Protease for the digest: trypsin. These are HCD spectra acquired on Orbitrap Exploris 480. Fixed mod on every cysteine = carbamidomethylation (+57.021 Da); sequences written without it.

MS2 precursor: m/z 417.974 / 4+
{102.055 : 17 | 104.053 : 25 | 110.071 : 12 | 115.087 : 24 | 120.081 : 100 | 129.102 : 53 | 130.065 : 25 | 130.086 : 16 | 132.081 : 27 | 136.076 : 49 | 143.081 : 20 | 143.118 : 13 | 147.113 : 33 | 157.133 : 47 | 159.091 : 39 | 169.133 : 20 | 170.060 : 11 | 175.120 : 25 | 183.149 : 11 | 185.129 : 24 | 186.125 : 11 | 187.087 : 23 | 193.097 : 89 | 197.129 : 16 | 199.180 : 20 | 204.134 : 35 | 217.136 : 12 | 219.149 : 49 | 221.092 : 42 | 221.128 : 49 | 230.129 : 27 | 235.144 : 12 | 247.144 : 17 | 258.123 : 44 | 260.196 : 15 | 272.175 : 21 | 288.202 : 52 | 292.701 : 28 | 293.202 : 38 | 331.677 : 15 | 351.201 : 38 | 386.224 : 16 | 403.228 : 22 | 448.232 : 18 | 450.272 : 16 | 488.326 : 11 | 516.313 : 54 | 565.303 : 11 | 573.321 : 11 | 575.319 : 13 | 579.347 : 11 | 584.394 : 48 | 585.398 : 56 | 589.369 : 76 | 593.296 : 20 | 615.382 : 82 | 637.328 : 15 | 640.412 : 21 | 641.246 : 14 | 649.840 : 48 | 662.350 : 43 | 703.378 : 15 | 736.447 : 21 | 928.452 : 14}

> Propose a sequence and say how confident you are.
LAWIEKHEPDVFGK
Posterior probability: 99%
Alternative assignments: none

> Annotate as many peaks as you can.
102.055 immonium E, 110.071 immonium H, 120.081 immonium F, 129.102 y1-H2O, 130.086 y1-NH3, 147.113 y1, 157.133 a2, 159.091 immonium W, 185.129 b2, 186.125 y2-H2O, 204.134 y2, 331.677 y6(2+), 351.201 y3, 450.272 y4, 565.303 y5, 593.296 y10(2+), 649.840 y11(2+), 662.350 y6, 928.452 y8